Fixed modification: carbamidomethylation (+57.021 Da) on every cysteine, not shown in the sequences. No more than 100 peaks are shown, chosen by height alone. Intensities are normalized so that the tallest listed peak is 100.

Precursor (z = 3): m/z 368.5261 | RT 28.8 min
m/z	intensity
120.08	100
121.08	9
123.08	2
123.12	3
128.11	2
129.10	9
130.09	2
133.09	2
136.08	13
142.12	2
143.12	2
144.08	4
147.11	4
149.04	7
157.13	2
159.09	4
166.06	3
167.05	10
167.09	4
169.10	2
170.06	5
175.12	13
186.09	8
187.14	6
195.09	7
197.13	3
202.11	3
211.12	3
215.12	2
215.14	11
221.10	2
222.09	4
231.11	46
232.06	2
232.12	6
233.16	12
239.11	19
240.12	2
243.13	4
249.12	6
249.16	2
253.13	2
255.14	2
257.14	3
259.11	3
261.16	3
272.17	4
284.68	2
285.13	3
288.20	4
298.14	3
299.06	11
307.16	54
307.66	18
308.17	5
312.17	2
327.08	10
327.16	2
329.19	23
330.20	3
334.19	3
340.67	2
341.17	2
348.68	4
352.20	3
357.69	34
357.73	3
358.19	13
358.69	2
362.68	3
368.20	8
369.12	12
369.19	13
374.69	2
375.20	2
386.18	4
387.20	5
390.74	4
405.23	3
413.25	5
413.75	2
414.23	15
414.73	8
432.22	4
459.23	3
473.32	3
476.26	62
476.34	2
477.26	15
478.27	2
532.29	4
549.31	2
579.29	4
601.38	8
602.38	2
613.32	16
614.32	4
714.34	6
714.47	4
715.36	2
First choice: EFLTHFGPR
Assignment confidence: very strong
Formula: C52H74N14O13; Calculated monoisotopic mass: 1102.5560 Da; Precursor error: +0.4 ppm; Explained intensity: 62%; Bond coverage: 7 of 8; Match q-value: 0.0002; Measured neutral mass: 1102.556 Da; Order not fixed by the main ion series: E1-F2
Peak annotations: 120.08 F immonium, 121.08 F immonium isotope, 175.12 y1, 187.14 LT-CO internal, 197.13 LT-H2O internal, 211.12 TH-CO internal, 215.14 LT internal, 221.10 TH-H2O internal, 233.16 FL-CO internal, 239.11 TH internal, 240.12 TH internal isotope, 249.12 a2, 255.14 y2-NH3, 257.14 HF-CO internal, 259.11 b2-H2O, 261.16 FL internal, 272.17 y2, 285.13 HF internal, 307.16 y5^2+, 307.66 y5^2+ isotope, 308.17 y5^2+ 2nd isotope, 312.17 y3-NH3, 329.19 y3, 330.20 y3 isotope, 334.19 LTH-H2O internal, 348.68 y6-H2O^2+, 352.20 LTH internal, 357.69 y6^2+, 358.19 y6^2+ isotope, 358.69 y6^2+ 2nd isotope, 386.18 THF internal, 405.23 y7-H2O^2+, 414.23 y7^2+, 414.73 y7^2+ isotope, 459.23 y4-NH3, 476.26 y4, 477.26 y4 isotope, 478.27 y4 2nd isotope, 613.32 y5, 614.32 y5 isotope

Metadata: The analysed material came from Arabidopsis thaliana. Conditions of this sample: strain: Col-0; genotype: wild type; material: thylakoid stroma lamellae fraction. The protease used was trypsin. Fragment spectra were generated by HCD and measured on Q Exactive.